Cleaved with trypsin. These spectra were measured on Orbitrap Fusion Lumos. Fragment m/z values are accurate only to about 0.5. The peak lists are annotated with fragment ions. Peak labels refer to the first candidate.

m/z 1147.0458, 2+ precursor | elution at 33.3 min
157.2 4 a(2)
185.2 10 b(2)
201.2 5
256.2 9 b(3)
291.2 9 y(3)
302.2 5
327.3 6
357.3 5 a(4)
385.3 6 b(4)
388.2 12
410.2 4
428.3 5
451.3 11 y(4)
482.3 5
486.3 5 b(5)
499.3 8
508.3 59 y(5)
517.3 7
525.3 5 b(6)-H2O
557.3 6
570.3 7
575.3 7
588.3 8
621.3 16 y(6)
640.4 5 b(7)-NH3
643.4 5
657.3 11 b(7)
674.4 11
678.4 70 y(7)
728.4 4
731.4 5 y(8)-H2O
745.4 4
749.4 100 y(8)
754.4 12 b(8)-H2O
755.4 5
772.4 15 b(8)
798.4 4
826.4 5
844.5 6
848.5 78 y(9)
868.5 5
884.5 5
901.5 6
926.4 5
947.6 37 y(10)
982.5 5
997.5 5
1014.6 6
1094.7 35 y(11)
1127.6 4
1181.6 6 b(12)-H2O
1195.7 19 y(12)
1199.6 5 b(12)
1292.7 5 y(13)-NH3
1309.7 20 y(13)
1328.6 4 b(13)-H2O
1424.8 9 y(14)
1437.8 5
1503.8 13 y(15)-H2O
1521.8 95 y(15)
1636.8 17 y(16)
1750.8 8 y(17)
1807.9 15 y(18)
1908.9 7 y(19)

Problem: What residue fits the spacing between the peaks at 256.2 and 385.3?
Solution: Spacing 129.1 -> glutamate (E), residue mass 129.0.

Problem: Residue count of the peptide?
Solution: 23 residues in total.

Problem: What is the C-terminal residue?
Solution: Lysine, i.e. K.

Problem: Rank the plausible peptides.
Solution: ALAETGNDPDNTFVVAGIGC[Carbamidomethyl]SGK [very high, 99%]

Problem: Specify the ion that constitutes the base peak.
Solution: The ion observed at m/z 749.4 is y(8). It represents the last 8 residues (AGIGCSGK), charge 1+.